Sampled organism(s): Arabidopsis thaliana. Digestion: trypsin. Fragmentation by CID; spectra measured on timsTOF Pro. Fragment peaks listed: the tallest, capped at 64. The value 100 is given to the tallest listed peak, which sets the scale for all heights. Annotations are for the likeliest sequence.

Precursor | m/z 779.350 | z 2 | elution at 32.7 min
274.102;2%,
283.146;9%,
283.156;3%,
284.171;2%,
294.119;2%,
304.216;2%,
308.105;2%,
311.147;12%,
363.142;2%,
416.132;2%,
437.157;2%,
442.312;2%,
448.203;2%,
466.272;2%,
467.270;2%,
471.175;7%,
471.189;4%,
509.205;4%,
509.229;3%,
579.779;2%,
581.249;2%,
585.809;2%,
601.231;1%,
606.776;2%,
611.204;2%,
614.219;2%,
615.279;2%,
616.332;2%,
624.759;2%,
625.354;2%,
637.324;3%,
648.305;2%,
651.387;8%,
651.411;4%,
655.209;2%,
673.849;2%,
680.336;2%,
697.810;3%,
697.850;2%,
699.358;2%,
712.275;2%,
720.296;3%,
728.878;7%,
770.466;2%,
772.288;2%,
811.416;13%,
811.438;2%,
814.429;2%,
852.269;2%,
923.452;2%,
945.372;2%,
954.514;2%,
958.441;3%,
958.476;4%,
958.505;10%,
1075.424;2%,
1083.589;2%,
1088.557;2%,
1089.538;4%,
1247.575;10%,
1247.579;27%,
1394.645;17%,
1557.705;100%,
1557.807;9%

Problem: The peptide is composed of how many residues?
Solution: Length: 12 residues.

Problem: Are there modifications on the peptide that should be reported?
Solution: Yes, modified as follows: carbamidomethylation on C3 and carbamidomethylation on C6.

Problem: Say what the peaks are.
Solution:
466.272 y4
651.387 y6 +GK
811.416 y7 +C(cam)
958.476 y8 +F
1247.575 y10 +C(cam)E
1394.645 y11 +F
697.810 y11 2+
311.147 b2 +YF
471.175 b3 +C(cam)
615.279 y10-H2O 2+
1075.424 b8-NH3
283.146 a2
1557.705 parent
437.157 internal FC(cam)E

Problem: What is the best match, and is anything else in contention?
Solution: YFC(cam)EFC(cam)GKYGVK
Conf.: almost certain